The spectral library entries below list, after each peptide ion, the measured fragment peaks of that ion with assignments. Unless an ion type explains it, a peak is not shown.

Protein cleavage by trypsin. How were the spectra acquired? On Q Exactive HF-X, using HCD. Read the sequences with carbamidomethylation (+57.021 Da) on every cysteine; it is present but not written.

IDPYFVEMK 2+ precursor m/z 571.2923
102.0565	5	imm. E
104.0544	6	imm. M
120.0825	26	imm. F
129.1041	36	y1-H2O
130.0880	29	y1-NH3
136.0775	87	imm. Y
147.1148	37	y1
185.0946	27	internal-DP-CO
201.1260	73	a2
213.0896	7	internal-DP
219.1530	8	internal-FV-CO
229.1213	46	b2
247.1473	10	internal-FV
261.1272	33	y2-NH3
278.1566	44	y2
311.1413	5	internal-YF
376.1930	9	internal-FVE
389.1910	13	y3-H2O
407.2000	15	y3
408.1970	29	internal-PYF
457.2338	100	y7++
506.2712	23	y4
636.3102	24	b5
653.3406	69	y5
816.4094	58	y6
896.4310	5	y7-NH3
913.4608	67	y7
1028.4918	11	y8
Confidence: 0.99

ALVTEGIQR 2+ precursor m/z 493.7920
101.0727	19	imm. Q
157.1358	86	a2
158.0946	5	y1-NH3
175.1213	26	y1
185.1311	84	b2
284.2019	9	b3
303.1830	5	y2
352.1938	5	y6++
392.7270	5	y7-H2O++
473.2900	38	y4
571.3135	6	b6
602.3339	36	y5
703.3821	100	y6
784.4477	6	y7-H2O
802.4515	68	y7
Confidence: 0.99

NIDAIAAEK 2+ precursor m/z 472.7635
102.0567	6	imm. E
129.1042	26	y1-H2O
130.0882	10	y1-NH3
143.0838	3	internal-AA
147.1149	18	y1
157.1358	3	internal-AI-CO
173.0943	3	internal-AE-CO
185.1308	2	internal-AI
187.0741	2	internal-DA
200.1422	100	a2
201.0906	3	internal-AE
201.1260	4	internal-ID-CO
211.1102	2	b2-NH3
228.1375	12	b2
229.1194	2	internal-ID
256.1691	2	internal-AIA
258.1481	13	y2-H2O
272.1286	2	internal-AAE
276.1591	14	y2
300.1598	10	internal-IDA
326.1361	2	b3-NH3
327.2075	1	internal-AIAA
343.1660	3	b3
347.1969	14	y3
371.1974	8	internal-DAIA
418.2357	22	y4
531.3212	8	y5
602.3590	14	y6
699.3787	2	y7-H2O
717.3873	60	y7
830.4720	2	y8
Confidence: 0.99

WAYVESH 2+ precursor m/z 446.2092
102.0566	19	imm. E
110.0730	28	imm. H
136.0775	25	imm. Y
156.0788	80	y1
159.0937	100	imm. W
225.1016	19	y2-H2O
230.1319	42	a2
243.1117	62	y2
258.1234	22	b2
354.1448	23	y3-H2O
372.1559	33	y3
437.6945	11	prec-NH3++
471.2253	30	y4
634.2911	35	y5
705.3301	33	y6
Confidence: 0.99